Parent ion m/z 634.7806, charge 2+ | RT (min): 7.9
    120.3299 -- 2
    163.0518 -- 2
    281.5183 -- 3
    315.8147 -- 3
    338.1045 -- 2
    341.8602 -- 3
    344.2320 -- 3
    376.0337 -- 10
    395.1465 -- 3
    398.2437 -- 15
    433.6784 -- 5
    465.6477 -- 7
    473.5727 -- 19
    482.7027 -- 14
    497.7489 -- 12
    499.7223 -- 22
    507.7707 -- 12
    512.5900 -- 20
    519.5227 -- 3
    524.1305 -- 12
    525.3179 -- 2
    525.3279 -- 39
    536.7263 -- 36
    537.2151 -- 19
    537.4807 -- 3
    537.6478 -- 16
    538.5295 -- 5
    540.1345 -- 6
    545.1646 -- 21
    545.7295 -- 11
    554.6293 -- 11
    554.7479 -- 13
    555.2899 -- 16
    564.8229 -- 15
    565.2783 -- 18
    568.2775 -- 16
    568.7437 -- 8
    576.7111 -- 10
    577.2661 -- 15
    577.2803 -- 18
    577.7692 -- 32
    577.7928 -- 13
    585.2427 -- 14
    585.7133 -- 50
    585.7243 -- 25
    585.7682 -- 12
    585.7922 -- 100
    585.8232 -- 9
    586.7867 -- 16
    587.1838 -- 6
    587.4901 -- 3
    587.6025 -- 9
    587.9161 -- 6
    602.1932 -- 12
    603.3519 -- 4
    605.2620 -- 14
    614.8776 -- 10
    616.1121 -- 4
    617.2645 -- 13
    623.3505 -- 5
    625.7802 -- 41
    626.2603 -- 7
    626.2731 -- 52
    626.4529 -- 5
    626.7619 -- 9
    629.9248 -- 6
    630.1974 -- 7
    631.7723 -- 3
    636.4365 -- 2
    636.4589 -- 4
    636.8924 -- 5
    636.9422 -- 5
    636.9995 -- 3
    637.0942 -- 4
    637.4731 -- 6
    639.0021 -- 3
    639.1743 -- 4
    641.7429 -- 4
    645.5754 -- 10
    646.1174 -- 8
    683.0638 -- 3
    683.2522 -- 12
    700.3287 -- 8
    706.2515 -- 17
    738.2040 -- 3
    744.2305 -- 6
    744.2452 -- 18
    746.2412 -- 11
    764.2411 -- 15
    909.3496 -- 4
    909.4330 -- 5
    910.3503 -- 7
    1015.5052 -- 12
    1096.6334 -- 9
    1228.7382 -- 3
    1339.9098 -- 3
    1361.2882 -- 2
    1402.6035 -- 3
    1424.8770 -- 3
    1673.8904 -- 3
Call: DY(+79.97)DRNPPRR
Confidence in the match: more likely than not, 80%
Close rivals: none of these [less likely, 20%]
Ion assignments: 398.2437 y6++, 525.3279 y4, 568.7437 y8-NH3++, 577.2661 y8++, 585.7922 parent-H3PO4++, 625.7802 parent-H2O++, 626.2731 parent-NH3++, 630.1974 b4, 744.2305 b5

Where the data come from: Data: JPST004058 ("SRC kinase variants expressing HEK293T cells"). Origin (species): Homo sapiens. Cleavage enzyme: trypsin.